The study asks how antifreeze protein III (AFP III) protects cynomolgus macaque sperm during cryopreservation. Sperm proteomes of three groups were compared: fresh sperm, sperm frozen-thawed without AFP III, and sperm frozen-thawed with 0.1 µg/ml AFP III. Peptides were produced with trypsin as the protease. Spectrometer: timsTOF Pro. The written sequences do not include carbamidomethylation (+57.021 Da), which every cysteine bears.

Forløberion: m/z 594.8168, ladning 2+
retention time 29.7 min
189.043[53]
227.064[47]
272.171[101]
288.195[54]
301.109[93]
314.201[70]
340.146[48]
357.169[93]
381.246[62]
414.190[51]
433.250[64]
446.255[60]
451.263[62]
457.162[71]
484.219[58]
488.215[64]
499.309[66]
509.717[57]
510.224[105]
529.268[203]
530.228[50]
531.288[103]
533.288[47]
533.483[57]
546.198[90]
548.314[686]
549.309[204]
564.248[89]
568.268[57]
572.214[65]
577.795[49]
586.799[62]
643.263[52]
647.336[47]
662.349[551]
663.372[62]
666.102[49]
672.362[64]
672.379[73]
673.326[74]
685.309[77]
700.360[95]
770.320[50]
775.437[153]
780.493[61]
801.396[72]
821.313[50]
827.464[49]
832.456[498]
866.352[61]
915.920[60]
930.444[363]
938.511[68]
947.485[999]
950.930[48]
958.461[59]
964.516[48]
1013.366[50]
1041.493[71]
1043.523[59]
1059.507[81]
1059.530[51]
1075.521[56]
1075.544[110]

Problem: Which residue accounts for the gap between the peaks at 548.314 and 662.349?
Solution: Difference 114.035, in line with asparagine (N) (residue mass 114.043).

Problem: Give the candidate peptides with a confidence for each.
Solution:
* IQDGLNPYLR, probability 99%

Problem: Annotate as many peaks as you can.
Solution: 947.485 -> y8; 548.314 -> y4; 662.349 -> y5; 832.456 -> y7; 529.268 -> y9-H2O++; 775.437 -> y6; 1075.544 -> y9; 531.288 -> y4-NH3; 301.109 -> int QDG; 357.169 -> b3; 433.250 -> y3-H2O; 451.263 -> y3; 414.190 -> b4; 340.146 -> b3-NH3

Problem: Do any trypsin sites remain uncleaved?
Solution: No missed sites.

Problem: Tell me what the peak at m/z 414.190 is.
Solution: You are looking at b4 at m/z 414.190, which corresponds to the first 4 residues (IQDG), charge 1+.

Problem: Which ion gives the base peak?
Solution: The peak at m/z 947.485 is the ion y8, which here means the last 8 residues (DGLNPYLR), charge 1+.